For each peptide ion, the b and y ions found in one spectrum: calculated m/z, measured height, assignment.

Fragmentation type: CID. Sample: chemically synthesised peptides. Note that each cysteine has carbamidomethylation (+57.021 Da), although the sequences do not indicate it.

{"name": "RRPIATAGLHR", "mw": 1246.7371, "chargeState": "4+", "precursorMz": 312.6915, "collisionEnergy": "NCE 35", "mass_to_charge": [157.108, 175.119, 185.112, 213.135, 232.482, 241.645, 262.177, 277.164, 297.695, 327.688, 348.219, 358.549, 363.206, 364.553, 383.738, 412.248, 425.262, 468.791, 482.283, 553.320], "rel": [30, 27, 2, 7, 1, 9, 1, 8, 6, 2, 21, 5, 4, 9, 19, 100, 5, 19, 8, 2], "annotation": ["b2^2+", "y1", "y5^3+", "y3^2+", "b6^3+", "y4^2+", "b4^2+", "y5^2+", "b5^2+", "y6^2+", "b6^2+", "b10^3+", "y7^2+", "y10^3+", "b7^2+", "b8^2+", "y3", "b9^2+", "y4", "y5"]}

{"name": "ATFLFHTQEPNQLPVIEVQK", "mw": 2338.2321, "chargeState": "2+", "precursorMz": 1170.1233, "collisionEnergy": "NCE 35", "mass_to_charge": [374.240, 433.245, 503.282, 580.313, 616.366, 643.812, 707.841, 715.435, 717.372, 761.417, 764.383, 811.941, 812.488, 818.420, 862.444, 880.471, 918.986, 925.572, 946.478, 954.005, 983.507, 1010.547, 1033.041, 1053.630, 1075.521, 1084.081, 1097.071, 1134.605, 1264.726, 1286.616, 1393.769, 1414.675, 1521.827, 1527.759, 1622.875, 1624.812, 1723.880, 1759.934, 1836.964, 1907.002, 1966.007], "rel": [10, 2, 17, 3, 16, 2, 2, 2, 18, 2, 2, 2, 99, 17, 4, 14, 3, 19, 19, 13, 10, 9, 6, 6, 93, 8, 8, 6, 100, 8, 25, 19, 9, 97, 33, 6, 13, 13, 19, 4, 13], "annotation": ["y3", "b4", "y4", "b5", "y5", "b11^2+", "b12^2+", "y6", "b6", "y13^2+", "b13^2+", "y14^2+", "y7", "b7", "b15^2+", "y15^2+", "b16^2+", "y8", "b8", "y16^2+", "b17^2+", "y17^2+", "b18^2+", "y9", "b9", "y18^2+", "b19^2+", "y19^2+", "y11", "b11", "y12", "b12", "y13", "b13", "y14", "b14", "b15", "y15", "b16", "y16", "b17"]}

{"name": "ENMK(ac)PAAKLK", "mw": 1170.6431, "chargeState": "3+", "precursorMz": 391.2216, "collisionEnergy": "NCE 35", "mass_to_charge": [147.113, 230.168, 244.093, 260.197, 265.687, 273.123, 314.213, 321.649, 357.168, 375.133, 399.266, 456.734, 459.329, 464.786, 513.276, 521.807, 530.366, 545.239, 627.419, 642.292, 713.329, 784.366], "rel": [4, 3, 7, 4, 1, 2, 100, 12, 9, 6, 18, 3, 44, 51, 10, 8, 38, 69, 58, 2, 3, 3], "annotation": ["y1", "y4^2+", "b2", "y2", "y5^2+", "b4^2+", "y6^2+", "b5^2+", "b6^2+", "b3", "y7^2+", "b8^2+", "y4", "y8^2+", "b9^2+", "y9^2+", "y5", "b4", "y6", "b5", "b6", "b7"]}

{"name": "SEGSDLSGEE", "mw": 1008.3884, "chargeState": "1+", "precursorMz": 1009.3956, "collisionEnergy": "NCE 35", "mass_to_charge": [334.124, 421.157, 476.162, 534.241, 589.246, 649.268, 676.278, 733.300, 736.300, 793.321, 862.342, 922.364], "rel": [2, 13, 2, 20, 25, 12, 32, 19, 5, 27, 100, 11], "annotation": ["y3", "y4", "b5", "y5", "b6", "y6", "b7", "b8", "y7", "y8", "b9", "y9"]}

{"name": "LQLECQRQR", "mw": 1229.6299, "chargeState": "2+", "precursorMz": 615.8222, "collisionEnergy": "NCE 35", "mass_to_charge": [175.119, 242.150, 303.178, 355.234, 374.188, 438.709, 459.279, 484.277, 495.251, 528.766, 559.280, 587.337, 644.307, 747.368, 772.366, 876.410, 928.467, 989.495, 1056.526], "rel": [6, 70, 32, 19, 100, 13, 6, 10, 40, 3, 29, 13, 3, 21, 2, 6, 40, 10, 46], "annotation": ["y1", "b2", "y2", "b3", "y5^2+", "y6^2+", "y3", "b4", "y7^2+", "b8^2+", "y8^2+", "y4", "b5", "y5", "b6", "y6", "b7", "y7", "b8"]}

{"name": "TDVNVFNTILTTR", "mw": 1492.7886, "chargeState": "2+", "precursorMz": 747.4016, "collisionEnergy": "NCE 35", "mass_to_charge": [217.082, 276.167, 316.150, 377.214, 409.740, 430.193, 483.274, 490.298, 529.262, 532.809, 589.830, 603.382, 639.364, 676.330, 696.878, 704.430, 790.373, 818.473, 891.421, 965.541, 1004.505, 1064.610, 1117.589, 1178.653, 1218.636, 1277.721], "rel": [2, 4, 2, 21, 1, 5, 3, 32, 45, 2, 1, 7, 12, 19, 5, 29, 7, 21, 3, 100, 10, 10, 10, 14, 5, 2], "annotation": ["b2", "y2", "b3", "y3", "y7^2+", "b4", "y8^2+", "y4", "b5", "y9^2+", "y10^2+", "y5", "y11^2+", "b6", "y12^2+", "y6", "b7", "y7", "b8", "y8", "b9", "y9", "b10", "y10", "b11", "y11"]}

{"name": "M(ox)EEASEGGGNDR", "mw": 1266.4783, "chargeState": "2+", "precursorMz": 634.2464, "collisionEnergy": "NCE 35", "mass_to_charge": [277.085, 288.130, 290.146, 396.168, 404.189, 406.128, 461.210, 477.165, 496.207, 518.232, 560.729, 564.197, 575.253, 693.240, 704.296, 750.261, 791.328, 807.283, 862.365, 864.304, 978.347, 991.408, 1093.374, 1120.450], "rel": [23, 2, 8, 3, 4, 47, 14, 39, 1, 24, 2, 16, 85, 24, 57, 9, 100, 4, 83, 7, 6, 39, 11, 3], "annotation": ["b2", "y6^2+", "y2", "y8^2+", "y3", "b3", "y4", "b4", "y10^2+", "y5", "y11^2+", "b5", "y6", "b6", "y7", "b7", "y8", "b8", "y9", "b9", "b10", "y10", "b11", "y11"]}

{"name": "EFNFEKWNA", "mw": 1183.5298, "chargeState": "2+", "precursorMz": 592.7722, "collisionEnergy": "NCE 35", "mass_to_charge": [204.098, 277.118, 390.177, 391.161, 454.717, 491.227, 518.272, 538.230, 548.248, 647.315, 667.272, 794.383, 795.367, 908.426, 981.446], "rel": [3, 5, 3, 2, 2, 34, 10, 15, 100, 11, 3, 3, 3, 3, 34], "annotation": ["y2", "b2", "y3", "b3", "y7^2+", "b7^2+", "y4", "b4", "b8^2+", "y5", "b5", "y6", "b6", "y7", "b7"]}

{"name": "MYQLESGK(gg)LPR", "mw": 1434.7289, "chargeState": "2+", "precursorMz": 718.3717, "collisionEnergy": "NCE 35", "mass_to_charge": [272.172, 295.111, 385.256, 386.227, 423.170, 507.291, 526.247, 536.254, 571.320, 627.394, 631.316, 652.852, 665.296, 684.415, 752.328, 771.447, 809.350, 900.490, 1013.574, 1051.488, 1141.632, 1164.572, 1261.625], "rel": [40, 7, 35, 6, 37, 2, 3, 16, 25, 15, 2, 17, 28, 56, 10, 100, 5, 78, 56, 23, 10, 44, 3], "annotation": ["y2", "b2", "y3", "y6^2+", "b3", "y8^2+", "b8^2+", "b4", "y9^2+", "y4", "b10^2+", "y10^2+", "b5", "y5", "b6", "y6", "b7", "y7", "y8", "b8", "y9", "b9", "b10"]}

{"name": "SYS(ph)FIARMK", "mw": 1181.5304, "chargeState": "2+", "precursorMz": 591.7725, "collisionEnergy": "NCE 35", "mass_to_charge": [251.103, 278.153, 309.691, 383.226, 418.101, 434.254, 466.725, 505.292, 518.720, 548.256, 565.169, 618.376, 749.291, 765.444, 905.392, 932.442, 1036.432], "rel": [8, 4, 2, 7, 100, 15, 29, 22, 7, 8, 7, 10, 3, 42, 5, 7, 8], "annotation": ["b2", "y2", "y5^2+", "y6^2+", "b3", "y3", "y7^2+", "y4", "b8^2+", "y8^2+", "b4", "y5", "b6", "y6", "b7", "y7", "b8"]}

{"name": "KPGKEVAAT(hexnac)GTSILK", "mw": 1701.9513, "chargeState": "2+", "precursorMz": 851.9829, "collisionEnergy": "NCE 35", "mass_to_charge": [260.197, 283.176, 355.713, 373.281, 391.232, 411.271, 460.313, 461.758, 497.277, 532.795, 540.314, 543.295, 561.361, 571.806, 582.330, 618.382, 622.330, 639.382, 646.851, 665.846, 710.420, 722.388, 739.409, 778.930, 781.457, 787.935, 922.509, 993.546, 1064.583, 1085.584, 1142.605, 1163.652, 1243.653, 1292.694, 1330.685, 1420.789, 1443.769, 1477.811, 1556.853, 1574.864], "rel": [20, 16, 4, 8, 2, 37, 10, 2, 4, 5, 14, 3, 17, 4, 8, 39, 3, 28, 6, 3, 67, 17, 27, 27, 41, 100, 21, 38, 50, 6, 4, 44, 3, 53, 5, 10, 21, 46, 7, 14], "annotation": ["y2", "b3", "b7^2+", "y3", "b8^2+", "b4", "y4", "y7^2+", "y8^2+", "y9^2+", "b5", "b9^2+", "y5", "b10^2+", "y10^2+", "y6", "b11^2+", "b6", "y11^2+", "b12^2+", "b7", "b13^2+", "y13^2+", "b14^2+", "b8", "y14^2+", "y7", "y8", "y9", "b9", "b10", "y10", "b11", "y11", "b12", "y12", "b13", "y13", "b14", "y14"]}